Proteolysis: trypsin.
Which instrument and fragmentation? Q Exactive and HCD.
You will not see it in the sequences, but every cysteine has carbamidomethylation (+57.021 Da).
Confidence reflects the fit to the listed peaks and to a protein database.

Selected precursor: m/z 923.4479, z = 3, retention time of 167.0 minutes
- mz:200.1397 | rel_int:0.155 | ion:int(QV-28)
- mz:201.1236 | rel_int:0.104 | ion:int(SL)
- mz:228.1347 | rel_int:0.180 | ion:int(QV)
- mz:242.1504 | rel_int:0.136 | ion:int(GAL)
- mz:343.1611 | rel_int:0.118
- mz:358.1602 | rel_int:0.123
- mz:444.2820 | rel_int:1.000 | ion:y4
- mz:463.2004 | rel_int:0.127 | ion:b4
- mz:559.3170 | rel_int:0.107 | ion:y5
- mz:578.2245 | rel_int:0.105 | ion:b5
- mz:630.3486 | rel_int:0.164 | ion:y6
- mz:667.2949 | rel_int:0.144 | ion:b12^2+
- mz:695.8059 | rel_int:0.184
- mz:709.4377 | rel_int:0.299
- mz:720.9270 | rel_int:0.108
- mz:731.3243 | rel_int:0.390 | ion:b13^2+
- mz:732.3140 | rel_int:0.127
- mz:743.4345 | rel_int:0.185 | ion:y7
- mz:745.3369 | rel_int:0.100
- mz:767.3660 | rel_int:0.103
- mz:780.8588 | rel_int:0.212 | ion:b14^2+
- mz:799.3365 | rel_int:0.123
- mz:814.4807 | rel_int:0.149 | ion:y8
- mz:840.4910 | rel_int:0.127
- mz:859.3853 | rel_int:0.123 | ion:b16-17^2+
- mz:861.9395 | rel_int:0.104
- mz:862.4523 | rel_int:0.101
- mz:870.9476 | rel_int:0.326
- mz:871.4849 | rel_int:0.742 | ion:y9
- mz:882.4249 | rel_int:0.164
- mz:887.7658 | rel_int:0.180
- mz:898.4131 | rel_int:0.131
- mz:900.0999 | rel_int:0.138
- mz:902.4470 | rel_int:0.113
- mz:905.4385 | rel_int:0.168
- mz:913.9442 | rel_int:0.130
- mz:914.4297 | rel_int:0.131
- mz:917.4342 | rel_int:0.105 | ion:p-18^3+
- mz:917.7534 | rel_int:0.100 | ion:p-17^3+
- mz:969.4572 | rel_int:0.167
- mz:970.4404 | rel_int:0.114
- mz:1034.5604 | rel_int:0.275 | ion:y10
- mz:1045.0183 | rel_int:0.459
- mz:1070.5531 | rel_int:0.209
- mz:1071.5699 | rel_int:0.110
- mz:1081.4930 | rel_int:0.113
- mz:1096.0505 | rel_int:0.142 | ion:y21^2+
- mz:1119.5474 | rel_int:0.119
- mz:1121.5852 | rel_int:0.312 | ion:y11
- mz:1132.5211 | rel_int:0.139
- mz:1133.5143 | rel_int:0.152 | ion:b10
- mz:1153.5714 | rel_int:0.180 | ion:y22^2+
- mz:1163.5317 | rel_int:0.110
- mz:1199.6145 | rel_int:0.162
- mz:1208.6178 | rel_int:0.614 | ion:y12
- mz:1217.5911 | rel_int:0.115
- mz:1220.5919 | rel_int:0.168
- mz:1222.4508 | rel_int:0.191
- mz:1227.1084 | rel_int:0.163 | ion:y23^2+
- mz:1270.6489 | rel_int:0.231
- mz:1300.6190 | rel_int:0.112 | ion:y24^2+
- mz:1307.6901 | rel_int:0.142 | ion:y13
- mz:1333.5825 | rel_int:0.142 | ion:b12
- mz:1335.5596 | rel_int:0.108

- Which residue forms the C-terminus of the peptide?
  Lysine (K).

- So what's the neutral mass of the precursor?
  2767.322 Da; that is (m/z − 1.00728) times 3.

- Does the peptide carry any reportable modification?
  Yes, the peptide carries oxidation on M3 and deamidation on N5.

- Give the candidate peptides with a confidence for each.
  APM(ox)FN(deam)ADRVNAEQVSSYGALADPSLK
Reliability: 0.95